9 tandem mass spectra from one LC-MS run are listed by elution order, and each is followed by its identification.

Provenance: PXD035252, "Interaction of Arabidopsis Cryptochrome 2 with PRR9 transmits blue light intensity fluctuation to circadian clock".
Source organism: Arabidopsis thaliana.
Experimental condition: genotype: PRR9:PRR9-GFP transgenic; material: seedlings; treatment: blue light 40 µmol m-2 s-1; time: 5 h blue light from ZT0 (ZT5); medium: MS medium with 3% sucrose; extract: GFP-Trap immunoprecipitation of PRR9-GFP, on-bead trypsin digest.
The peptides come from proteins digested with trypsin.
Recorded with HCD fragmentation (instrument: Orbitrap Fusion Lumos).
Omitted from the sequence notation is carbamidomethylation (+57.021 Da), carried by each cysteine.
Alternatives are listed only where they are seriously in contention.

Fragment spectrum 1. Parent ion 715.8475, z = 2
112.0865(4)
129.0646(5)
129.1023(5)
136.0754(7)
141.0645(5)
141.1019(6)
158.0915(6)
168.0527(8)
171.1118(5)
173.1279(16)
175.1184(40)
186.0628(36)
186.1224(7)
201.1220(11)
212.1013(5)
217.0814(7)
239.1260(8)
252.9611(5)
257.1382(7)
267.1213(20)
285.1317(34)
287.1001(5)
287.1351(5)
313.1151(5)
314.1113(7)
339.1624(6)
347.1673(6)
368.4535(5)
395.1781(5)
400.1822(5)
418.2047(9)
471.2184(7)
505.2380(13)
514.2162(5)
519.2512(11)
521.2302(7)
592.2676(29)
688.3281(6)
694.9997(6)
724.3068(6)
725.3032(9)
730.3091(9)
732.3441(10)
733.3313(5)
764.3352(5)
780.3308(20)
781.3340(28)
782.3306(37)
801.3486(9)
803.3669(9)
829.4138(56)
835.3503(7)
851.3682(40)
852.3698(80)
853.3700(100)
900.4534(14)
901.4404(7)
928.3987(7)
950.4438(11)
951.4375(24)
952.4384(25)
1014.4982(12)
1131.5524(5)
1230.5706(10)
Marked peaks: imm(R-NH3) 112.09, y1-NH3 158.09, a2 173.13, y1 175.12, b2 201.12, y2-NH3 287.14, b5-NH3 514.22, y5 519.25, y8 829.41, y9 900.45, b10-NH3 952.44, y10 1014.50, y12 1230.57
Hits:
- SLSENAPNVGSAER [90%]
Mods: none; Formula: C57H95N19O24; Bonds covered: 6 of 13

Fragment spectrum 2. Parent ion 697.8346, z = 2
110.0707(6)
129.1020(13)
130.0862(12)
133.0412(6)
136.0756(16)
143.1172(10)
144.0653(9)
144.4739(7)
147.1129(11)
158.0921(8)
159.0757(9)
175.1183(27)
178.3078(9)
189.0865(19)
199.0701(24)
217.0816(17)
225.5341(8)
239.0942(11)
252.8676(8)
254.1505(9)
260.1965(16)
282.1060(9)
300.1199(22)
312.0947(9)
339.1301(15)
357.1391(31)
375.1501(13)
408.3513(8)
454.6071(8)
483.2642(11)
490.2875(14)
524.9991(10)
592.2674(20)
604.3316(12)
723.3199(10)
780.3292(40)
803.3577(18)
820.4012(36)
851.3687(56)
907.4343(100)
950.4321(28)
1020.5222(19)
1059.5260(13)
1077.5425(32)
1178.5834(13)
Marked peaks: y1-H2O 129.10, y1-NH3 130.09, y1 147.11, internal TG 159.08, a2 189.09, b2-H2O 199.07, b2 217.08, y2 260.20, b3-H2O 300.12, b4-H2O 357.14, b4 375.15, y4 490.29, y5 604.33, y7 820.40, y8 907.43, y9 1020.52, y10-H2O 1059.53, y10 1077.54, y11 1178.58
Hits:
- DTTGLSSENTELK [99%]
Mods: none; Formula: C56H95N15O26; Bonds covered: 9 of 12

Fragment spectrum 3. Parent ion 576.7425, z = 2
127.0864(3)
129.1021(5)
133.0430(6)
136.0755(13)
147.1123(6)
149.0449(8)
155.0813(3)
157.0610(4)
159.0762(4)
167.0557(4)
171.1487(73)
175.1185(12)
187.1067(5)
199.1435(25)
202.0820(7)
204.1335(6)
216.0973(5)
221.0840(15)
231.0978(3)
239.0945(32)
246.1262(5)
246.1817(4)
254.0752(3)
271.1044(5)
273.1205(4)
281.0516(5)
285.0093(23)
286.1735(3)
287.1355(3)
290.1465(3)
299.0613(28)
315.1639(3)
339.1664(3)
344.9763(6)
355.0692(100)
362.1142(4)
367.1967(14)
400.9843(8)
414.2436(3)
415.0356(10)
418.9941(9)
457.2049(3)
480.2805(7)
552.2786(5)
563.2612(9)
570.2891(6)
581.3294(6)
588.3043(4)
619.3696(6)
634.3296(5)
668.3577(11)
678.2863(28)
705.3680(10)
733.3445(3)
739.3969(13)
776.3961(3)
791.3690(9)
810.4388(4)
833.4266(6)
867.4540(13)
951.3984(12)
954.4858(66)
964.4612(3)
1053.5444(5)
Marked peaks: imm(C(cam)) 133.04, y1 175.12, b2 202.08, y2-NH3 273.12, y2 290.15, b3 362.11, y4 563.26, y5 678.29, y6 791.37, y7 951.40
Hits:
- SNCIDCLDR [90%]
Mods: only the fixed ones; Formula: C43H73N15O18S2; Bonds covered: 6 of 8
Likely co-fragmented peptide: VVSGAASTLYGK (2+), giving y1 147.11, b2 199.14, y2 204.13, b3 286.17, y3 367.20, y4 480.28, y5 581.33, y6 668.36, y7 739.40, y8 810.44, y9 867.45, y10 954.49

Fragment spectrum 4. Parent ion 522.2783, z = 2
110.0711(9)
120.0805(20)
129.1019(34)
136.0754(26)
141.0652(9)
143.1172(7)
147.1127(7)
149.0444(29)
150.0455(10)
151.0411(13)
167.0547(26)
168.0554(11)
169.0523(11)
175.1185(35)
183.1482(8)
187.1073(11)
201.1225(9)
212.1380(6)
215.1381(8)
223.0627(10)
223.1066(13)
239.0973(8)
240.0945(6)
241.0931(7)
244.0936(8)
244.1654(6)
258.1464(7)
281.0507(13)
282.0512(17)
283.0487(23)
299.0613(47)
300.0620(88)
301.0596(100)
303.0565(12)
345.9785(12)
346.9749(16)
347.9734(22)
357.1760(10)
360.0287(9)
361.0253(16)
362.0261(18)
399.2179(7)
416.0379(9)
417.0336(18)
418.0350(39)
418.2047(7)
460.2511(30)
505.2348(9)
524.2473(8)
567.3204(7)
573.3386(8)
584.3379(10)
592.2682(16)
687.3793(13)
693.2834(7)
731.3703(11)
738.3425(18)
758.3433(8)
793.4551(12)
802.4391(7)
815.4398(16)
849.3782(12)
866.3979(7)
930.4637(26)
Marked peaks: y1 175.12, a2 201.12, b3 357.18, y7-H2O²⁺ 399.22, y4 460.25, y5 573.34, y6 687.38, y7 815.44, y8 930.46
Hits:
- IDQNLGLDR [90%]
Mods: none; Formula: C43H74N14O16; Bonds covered: 6 of 8

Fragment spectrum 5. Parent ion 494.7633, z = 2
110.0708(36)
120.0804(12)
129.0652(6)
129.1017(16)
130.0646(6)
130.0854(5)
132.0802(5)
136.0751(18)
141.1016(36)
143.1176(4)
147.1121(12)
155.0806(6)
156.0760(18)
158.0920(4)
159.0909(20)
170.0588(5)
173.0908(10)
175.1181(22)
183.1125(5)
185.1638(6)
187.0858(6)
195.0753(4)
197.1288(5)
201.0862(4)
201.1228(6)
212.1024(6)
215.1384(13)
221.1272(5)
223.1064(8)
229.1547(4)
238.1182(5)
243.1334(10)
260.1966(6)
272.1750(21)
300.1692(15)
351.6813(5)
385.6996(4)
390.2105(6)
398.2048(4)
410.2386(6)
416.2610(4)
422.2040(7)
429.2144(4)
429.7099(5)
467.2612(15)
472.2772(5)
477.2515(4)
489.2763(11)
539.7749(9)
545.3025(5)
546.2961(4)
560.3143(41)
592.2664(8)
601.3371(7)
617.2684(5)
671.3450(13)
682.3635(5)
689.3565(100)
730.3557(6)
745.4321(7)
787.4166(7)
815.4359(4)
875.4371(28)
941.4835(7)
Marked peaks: y1-NH3 158.09, imm(W) 159.09, internal EA-CO 173.09, y1 175.12, internal EA 201.09, a2 272.18, b2 300.17, y3 390.21, b3 429.21, y7-NH3²⁺ 429.71, y4 489.28, y5 560.31, y6-H2O 671.35, y6 689.36, y7 875.44
Hits:
- IWEAVQSR [99%]
Mods: none; Formula: C44H69N13O13; Bonds covered: 6 of 7

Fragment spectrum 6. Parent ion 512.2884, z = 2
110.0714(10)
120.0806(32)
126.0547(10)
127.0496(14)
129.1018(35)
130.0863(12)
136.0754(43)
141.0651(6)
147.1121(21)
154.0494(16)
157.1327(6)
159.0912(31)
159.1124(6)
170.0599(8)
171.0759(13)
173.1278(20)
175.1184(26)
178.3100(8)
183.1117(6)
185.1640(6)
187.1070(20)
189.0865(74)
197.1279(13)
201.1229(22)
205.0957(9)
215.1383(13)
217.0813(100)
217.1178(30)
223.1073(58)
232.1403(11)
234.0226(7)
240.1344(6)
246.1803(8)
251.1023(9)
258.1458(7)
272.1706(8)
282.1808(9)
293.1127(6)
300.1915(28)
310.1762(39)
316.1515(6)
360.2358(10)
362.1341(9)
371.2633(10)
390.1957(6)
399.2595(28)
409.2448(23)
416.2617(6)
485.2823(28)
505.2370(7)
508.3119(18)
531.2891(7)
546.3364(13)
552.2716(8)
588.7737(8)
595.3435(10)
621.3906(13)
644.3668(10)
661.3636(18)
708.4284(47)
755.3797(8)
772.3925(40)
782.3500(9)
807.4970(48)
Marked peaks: y1-H2O 129.10, y1-NH3 130.09, imm(Y) 136.08, y1 147.11, a2 189.09, b2 217.08, internal VSI-H2O 282.18, internal VSI 300.19, y2 310.18, b3 316.15, internal VSIV 399.26, y3 409.24, y4 508.31, y5 621.39, y6 708.43, y7 807.50
Hits:
- SEVSIVVYK [99%]
Mods: none; Formula: C47H78N10O15; Bonds covered: 7 of 8

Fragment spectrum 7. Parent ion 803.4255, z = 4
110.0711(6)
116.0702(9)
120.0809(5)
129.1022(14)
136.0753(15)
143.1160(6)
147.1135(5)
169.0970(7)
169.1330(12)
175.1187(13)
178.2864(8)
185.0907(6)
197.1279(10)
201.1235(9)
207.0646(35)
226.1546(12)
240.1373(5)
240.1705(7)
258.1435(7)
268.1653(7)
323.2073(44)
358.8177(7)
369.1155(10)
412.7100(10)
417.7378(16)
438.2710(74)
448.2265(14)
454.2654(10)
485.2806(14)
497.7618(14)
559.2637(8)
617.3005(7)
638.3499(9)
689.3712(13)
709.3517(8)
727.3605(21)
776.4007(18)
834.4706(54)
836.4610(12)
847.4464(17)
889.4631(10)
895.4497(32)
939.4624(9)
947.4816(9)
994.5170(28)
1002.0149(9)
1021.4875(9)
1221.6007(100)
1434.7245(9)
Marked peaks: y1 116.07, internal PA 169.10, internal PV-CO 169.13, b3-H2O²⁺ 185.09, internal PV 197.13, y2-H2O 226.15, b2-H2O 240.14, b2 258.14, internal PAV 268.17, y3-H2O 323.21, b8²⁺ 412.71, y8²⁺ 417.74, y4 438.27, b9²⁺ 448.23, internal PVKE 454.27, b10²⁺ 497.76, b5 559.26, y6 638.35, b7-H2O 709.35, b7 727.36, y8 834.47, b9 895.45, b10 994.52, b19²⁺ 1002.01
Hits:
- KEEATPAPAVVETPVKEPETTTAPVAEPPKP [90%]
Mods: none; Formula: C143H232N34O49; Bonds covered: 11 of 30

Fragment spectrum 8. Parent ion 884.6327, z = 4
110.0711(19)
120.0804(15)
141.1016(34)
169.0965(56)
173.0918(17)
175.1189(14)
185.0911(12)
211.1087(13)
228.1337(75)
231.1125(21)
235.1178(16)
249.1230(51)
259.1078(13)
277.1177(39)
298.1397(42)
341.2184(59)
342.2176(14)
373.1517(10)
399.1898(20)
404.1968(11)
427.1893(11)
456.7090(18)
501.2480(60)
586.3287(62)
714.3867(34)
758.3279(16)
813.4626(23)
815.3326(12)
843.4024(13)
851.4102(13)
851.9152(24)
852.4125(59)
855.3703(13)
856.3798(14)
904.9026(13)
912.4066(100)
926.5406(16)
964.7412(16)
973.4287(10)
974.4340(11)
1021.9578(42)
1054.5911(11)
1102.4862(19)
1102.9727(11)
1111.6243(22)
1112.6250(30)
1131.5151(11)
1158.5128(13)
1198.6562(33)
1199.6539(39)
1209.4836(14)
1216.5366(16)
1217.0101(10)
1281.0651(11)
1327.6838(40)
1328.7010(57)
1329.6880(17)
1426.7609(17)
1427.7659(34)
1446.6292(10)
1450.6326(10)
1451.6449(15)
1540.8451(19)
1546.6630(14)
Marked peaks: imm(H) 110.07, imm(F) 120.08, a2 249.12, b2-H2O 259.11, b2 277.12, internal PAE 298.14, internal VLQ 341.22, y3 404.20, b4-H2O 427.19, y8²⁺ 456.71, y4 501.25, y6 758.33, y14²⁺ 855.37, y15²⁺ 904.90, y8 912.41, y16²⁺ 973.43, y17²⁺ 1021.96, y19²⁺ 1158.51, y10 1209.48, y12 1450.63, y12 isotope 1451.64
Hits:
- EFAPAETTEEDLCPHVCVLQCHPGPCPPCK [90%]
Mods: only the fixed ones; Formula: C149H227N41O49S5; Bonds covered: 12 of 29

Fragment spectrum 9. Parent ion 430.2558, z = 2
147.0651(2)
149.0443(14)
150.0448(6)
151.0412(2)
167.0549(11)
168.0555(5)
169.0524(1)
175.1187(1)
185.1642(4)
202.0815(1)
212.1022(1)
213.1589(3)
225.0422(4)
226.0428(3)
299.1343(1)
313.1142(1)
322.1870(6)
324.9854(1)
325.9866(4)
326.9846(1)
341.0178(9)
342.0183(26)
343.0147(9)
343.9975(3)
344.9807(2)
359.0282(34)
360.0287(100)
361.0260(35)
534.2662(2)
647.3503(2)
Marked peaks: y1 175.12, a2 185.16, b2 213.16, y2 322.19, y4 534.27, y5 647.35
Hits:
- VILPDFR [90%]
Mods: none; Formula: C41H66N10O10; Bonds covered: 4 of 6